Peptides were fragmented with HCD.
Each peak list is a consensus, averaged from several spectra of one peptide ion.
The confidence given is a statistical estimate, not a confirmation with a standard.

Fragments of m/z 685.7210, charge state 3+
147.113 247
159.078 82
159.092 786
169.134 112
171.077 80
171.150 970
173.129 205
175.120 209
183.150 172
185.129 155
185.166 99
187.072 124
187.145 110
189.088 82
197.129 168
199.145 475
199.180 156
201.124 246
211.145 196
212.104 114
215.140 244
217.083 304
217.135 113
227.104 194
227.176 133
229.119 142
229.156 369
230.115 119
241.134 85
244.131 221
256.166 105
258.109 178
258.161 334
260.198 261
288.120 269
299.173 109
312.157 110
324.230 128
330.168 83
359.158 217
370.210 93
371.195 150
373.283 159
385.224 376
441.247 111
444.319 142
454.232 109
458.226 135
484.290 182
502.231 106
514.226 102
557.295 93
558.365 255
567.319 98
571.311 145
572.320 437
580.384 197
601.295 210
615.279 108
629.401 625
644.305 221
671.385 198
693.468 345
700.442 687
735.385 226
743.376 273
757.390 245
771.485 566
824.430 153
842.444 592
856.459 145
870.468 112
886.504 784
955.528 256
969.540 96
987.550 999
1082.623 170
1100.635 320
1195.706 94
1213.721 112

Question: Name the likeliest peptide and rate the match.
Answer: VVWVTDAALLTDAAANALLK
How sure: 99%
Alternatives: none close

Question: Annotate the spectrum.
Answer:
* 147.113 = y1
* 159.078 = int(DA-CO)
* 159.092 = immonium W
* 171.150 = a2
* 173.129 = int(VT-CO)
* 185.129 = int(AL)
* 187.072 = int(DA)
* 187.145 = y3^2
* 189.088 = int(TD-CO)
* 197.129 = int(LT-H2O)
* 199.145 = b2
* 199.180 = int(LL-CO)
* 201.124 = int(VT)
* 215.140 = int(LT)
* 217.083 = int(TD)
* 227.176 = int(LL)
* 256.166 = int(AAL)
* 258.109 = int(DAA)
* 260.198 = y2
* 288.120 = int(TDA)
* 299.173 = int(NAL)
* 312.157 = int(LTD-H2O)
* 330.168 = int(LTD)
* 359.158 = int(TDAA)
* 370.210 = int(ANAL)
* 371.195 = int(DAAL)
* 373.283 = y3
* 385.224 = b3
* 444.319 = y4
* 484.290 = b4
* 502.231 = int(WVTD)
* 558.365 = y5
* 629.401 = y6
* 700.442 = y7
* 824.430 = b8-H2O
* 842.444 = b8
* 886.504 = y9
* 955.528 = b9
* 969.540 = y10-H2O
* 987.550 = y10
* 1082.623 = y11-H2O
* 1100.635 = y11
* 1195.706 = y12-H2O
* 1213.721 = y12